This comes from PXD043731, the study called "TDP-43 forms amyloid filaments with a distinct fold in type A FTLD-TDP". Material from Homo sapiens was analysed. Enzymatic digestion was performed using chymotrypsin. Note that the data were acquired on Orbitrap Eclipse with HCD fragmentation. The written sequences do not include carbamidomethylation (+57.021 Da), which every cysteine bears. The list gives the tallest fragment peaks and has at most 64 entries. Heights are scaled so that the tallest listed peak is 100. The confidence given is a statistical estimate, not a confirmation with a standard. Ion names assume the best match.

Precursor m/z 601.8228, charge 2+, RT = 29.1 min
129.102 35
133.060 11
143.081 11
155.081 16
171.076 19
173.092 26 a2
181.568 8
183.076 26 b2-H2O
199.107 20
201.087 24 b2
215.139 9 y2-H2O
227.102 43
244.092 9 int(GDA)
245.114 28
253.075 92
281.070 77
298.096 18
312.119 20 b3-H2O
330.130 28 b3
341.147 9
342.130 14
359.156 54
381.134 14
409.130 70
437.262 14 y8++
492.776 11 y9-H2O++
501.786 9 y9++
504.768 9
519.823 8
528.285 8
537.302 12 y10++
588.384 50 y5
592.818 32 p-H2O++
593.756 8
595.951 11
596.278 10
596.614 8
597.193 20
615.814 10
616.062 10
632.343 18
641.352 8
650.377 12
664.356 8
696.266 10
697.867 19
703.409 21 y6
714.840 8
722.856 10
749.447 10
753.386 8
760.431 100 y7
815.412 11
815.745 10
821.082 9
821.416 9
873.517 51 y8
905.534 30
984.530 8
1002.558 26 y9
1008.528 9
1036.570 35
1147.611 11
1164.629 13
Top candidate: EAELGDARKTL
Chance of being right: 0.99
Molecular formula: C50H87N15O19 | Monoisotopic mass: 1201.6303 Da | Mass error: +0.6 ppm | Matched intensity: 34% | Source protein: Prelamin-A/C (LMNA, P02545) | Position in protein: 82-92 | Organism: Homo sapiens | Measured neutral mass: 1201.631 Da | Residues the ladder does not order: A7-L11